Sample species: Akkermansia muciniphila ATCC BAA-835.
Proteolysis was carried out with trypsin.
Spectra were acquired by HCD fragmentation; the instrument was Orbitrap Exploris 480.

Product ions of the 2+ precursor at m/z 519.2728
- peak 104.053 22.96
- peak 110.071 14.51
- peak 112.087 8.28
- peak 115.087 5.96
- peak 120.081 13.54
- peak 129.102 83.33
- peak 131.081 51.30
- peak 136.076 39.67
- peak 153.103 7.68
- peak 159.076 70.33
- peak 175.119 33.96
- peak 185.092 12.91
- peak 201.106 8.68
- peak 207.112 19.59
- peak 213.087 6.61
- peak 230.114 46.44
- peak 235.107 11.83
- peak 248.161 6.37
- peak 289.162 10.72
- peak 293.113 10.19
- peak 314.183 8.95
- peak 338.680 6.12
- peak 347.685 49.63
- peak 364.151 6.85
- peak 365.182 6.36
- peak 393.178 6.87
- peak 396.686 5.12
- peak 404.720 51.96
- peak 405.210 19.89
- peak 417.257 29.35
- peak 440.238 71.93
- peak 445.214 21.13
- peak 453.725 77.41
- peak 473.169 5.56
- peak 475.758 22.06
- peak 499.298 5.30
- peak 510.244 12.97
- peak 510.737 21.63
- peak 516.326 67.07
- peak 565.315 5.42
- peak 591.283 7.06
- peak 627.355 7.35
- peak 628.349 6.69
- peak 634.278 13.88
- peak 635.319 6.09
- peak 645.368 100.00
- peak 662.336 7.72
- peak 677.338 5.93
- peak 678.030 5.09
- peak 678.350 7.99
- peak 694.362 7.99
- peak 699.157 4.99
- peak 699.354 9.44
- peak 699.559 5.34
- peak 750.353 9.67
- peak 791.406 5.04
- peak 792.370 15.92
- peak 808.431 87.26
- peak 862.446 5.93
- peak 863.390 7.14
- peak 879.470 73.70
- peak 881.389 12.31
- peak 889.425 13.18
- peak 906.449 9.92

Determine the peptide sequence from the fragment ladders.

A neutral mass of 1036.531 Da follows from the precursor at m/z 519.2728 with charge 2+.

From the C-terminus, the y series, with water plus one proton (19.018) as its origin:
y1 175.119: +156.101 = R
y2 289.162: +114.043 = N
y3 417.257: +128.095 = K
y4 516.326: +99.069 = V
y5 645.368: +129.042 = E
y6 808.431: +163.063 = Y
y7 879.470: +71.039 = A
MH+ - last y ion: 158.07 = possibly A + S, or G + T (order not shown)

Start at 1.007 (a proton) and follow the b series from the N-terminus:
b2 159.076: +158.069 = possibly A + S, or G + T (order not shown)
b3 230.114: +71.038 = A
b4 393.178: +163.064 = Y

These singly charged ions give only part of the sequence: <158.069>AYEVKNR.

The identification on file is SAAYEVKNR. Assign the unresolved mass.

Gap 158.069 -> SA (158.069)
Its calculated mass is 1036.530 Da, and the precursor gives 1036.531.

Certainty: firm
Assignments: 112.087 [imm(R-NH3)] | 131.081 [a2] | 136.076 [imm(Y)] | 159.076 [b2] | 175.119 [y1] | 207.112 [internal AY-CO] | 230.114 [b3] | 235.107 [internal AY] | 289.162 [y2] | 293.113 [internal YE] | 314.183 [y5-H2O²⁺] | 364.151 [internal AYE] | 365.182 [a4] | 393.178 [b4] | 404.720 [y6²⁺] | 417.257 [y3] | 440.238 [y7²⁺] | 475.758 [y8²⁺] | 499.298 [y4-NH3] | 516.326 [y4] | 627.355 [y5-H2O] | 645.368 [y5] | 791.406 [y6-NH3] | 808.431 [y6] | 862.446 [y7-NH3] | 879.470 [y7]